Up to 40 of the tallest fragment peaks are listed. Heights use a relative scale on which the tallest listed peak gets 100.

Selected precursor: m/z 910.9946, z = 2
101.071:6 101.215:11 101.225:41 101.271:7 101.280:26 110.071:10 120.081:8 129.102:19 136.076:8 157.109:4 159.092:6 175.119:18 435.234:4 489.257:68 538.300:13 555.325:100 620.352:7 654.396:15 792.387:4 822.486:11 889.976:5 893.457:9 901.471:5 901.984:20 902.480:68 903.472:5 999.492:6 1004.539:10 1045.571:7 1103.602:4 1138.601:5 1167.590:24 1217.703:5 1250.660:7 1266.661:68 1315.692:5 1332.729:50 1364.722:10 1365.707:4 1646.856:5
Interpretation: RLGLDVPAPNLADWQR, strong
Modified residues: none
Molecular formula: C81H129N25O23
Monoisotopic mass: 1819.9693 Da
Mass error: +2.9 ppm
Intensity explained: 69%
From protein: CTP synthase (pyrG, B2ULX0)
Residues the ladder does not order: R1-D5, P7-A8, P9-A12, W14-Q15
Matched peaks: {"Imm-Q": 101.071, "y1-H2O": 157.109, "Imm-W": 159.092, "y1": 175.119, "y3": 489.257, "b5-NH3": 538.300, "b5": 555.325, "b6": 654.396, "b8": 822.486, "precursor-H2O²⁺": 901.984, "precursor-NH3²⁺": 902.480, "y10": 1167.590, "b12": 1217.703, "y11": 1266.661, "b13-NH3": 1315.692, "b13": 1332.729, "b15": 1646.856}
Probably mixed in: EAQKNFVLVELDYPR (2+, m/z 910.98): y3 435.234, y6 792.387, y8 1004.539, y11 1364.722

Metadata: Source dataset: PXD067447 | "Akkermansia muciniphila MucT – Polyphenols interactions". organism=Akkermansia muciniphila ATCC BAA-835. Sample details: strain: MucT (ATCC BAA-835); material: cells; medium: basal medium; treatment: vehicle control; time: 12 h. Protease for the digest: trypsin. Data were collected with HCD fragmentation on Orbitrap Exploris 480.